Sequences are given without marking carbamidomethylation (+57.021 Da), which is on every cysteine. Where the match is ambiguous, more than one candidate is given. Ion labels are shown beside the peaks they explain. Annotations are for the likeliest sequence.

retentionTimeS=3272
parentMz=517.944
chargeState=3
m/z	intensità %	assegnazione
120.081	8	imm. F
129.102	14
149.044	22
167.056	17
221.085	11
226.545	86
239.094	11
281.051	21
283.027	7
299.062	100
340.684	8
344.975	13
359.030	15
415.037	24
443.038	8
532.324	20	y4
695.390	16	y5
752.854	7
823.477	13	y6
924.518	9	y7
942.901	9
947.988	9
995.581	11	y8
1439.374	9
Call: LDDVNATKYPIFR - fairly confident, 90%
PTMs: none
Calculated mass: 1550.8093 Da
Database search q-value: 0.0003
Organism: Fervidobacterium gondwanense
Precursor neutral mass: 1550.810 Da
Residues whose order the peaks leave open: L1-N5, P10-R13

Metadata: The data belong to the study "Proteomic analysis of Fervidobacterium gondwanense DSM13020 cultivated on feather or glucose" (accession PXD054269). The sample comes from Fervidobacterium gondwanense DSM 13020. The peptides result from digestion with trypsin. MS instrument: Orbitrap Exploris 480.